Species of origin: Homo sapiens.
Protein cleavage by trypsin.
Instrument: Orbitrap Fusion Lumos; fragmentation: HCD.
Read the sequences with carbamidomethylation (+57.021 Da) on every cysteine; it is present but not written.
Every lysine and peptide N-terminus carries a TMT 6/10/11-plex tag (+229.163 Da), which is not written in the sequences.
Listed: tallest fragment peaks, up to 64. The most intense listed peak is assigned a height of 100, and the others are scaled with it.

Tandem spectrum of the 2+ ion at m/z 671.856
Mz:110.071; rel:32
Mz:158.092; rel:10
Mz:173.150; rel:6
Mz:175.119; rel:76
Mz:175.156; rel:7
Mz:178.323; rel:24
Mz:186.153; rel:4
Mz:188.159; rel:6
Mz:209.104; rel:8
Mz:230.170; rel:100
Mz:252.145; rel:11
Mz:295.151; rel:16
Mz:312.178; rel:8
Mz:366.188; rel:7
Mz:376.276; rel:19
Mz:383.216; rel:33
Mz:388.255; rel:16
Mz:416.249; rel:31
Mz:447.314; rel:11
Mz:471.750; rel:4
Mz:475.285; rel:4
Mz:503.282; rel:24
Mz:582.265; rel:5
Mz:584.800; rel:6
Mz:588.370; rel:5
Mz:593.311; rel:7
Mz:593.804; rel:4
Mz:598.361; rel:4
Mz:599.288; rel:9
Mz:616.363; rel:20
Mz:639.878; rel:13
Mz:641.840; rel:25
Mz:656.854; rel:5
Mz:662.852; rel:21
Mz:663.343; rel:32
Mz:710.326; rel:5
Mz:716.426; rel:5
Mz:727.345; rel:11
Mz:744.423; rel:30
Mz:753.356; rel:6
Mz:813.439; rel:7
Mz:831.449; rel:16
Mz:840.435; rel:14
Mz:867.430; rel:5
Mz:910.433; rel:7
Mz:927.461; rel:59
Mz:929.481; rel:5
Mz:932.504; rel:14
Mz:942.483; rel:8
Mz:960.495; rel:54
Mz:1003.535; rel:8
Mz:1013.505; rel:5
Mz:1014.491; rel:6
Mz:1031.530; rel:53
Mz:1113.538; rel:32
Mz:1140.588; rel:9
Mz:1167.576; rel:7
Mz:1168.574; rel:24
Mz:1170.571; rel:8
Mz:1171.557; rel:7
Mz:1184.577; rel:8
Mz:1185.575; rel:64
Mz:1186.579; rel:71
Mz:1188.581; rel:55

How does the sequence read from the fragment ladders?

The precursor has m/z 671.856 and charge 2+, which gives a neutral mass of 1341.697 Da.

y series, reading in from the C-terminus, initial value water plus a proton (19.018):
y1 175.119: +156.101 = R
y2 312.178: +137.059 = H
y3 383.216: +71.038 = A
y5 599.288: +216.072 = possibly D + T, or E + S (order not shown)
y6 727.345: +128.057 = Q
y7 840.435: +113.090 = L/I
y8 927.461: +87.026 = S
Step from the final y ion to the whole peptide (MH+): 415.24 = W with the terminal +229.16

The b-ion series, read from the N-terminus, with a start of 1.007 (one proton):
b1 416.249: +415.242 = W with the terminal +229.16
b2 503.282: +87.033 = S
b3 616.363: +113.081 = L/I
b4 744.423: +128.060 = Q
b5 831.449: +87.026 = S
b6 960.495: +129.046 = E
b7 1031.530: +71.035 = A
Subtracting water and the last b ion from MH+: 293.16 = possibly H + R (order not shown)

The matched peptide is WSLQSEAHR, calculated mass 1341.699 Da. The ladders do not distinguish L from I.

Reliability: almost certain, 99%
Fragment assignments: y1 175.119, y2 312.178, y3 383.216, y5 599.288, y6 727.345, y7 840.435, y8 927.461, b1 416.249, b2 503.282, b3 616.363, b4 744.423, b5 831.449, b6 960.495, b7 1031.530, b8++ 584.800, y1-NH3 158.092, y2-NH3 295.151, y3-NH3 366.188, y5-NH3 582.265, y6-NH3 710.326, y8-NH3 910.433, b3-H2O 598.361, b5-H2O 813.439, b6-H2O 942.483, a1 388.255, a2 475.285, a3 588.370, a4 716.426, a6 932.504, a7 1003.535, precursor-H2O++ 662.852, precursor-NH3++ 663.343, int(AH) 209.104, immonium H 110.071, cleaved tag 230.170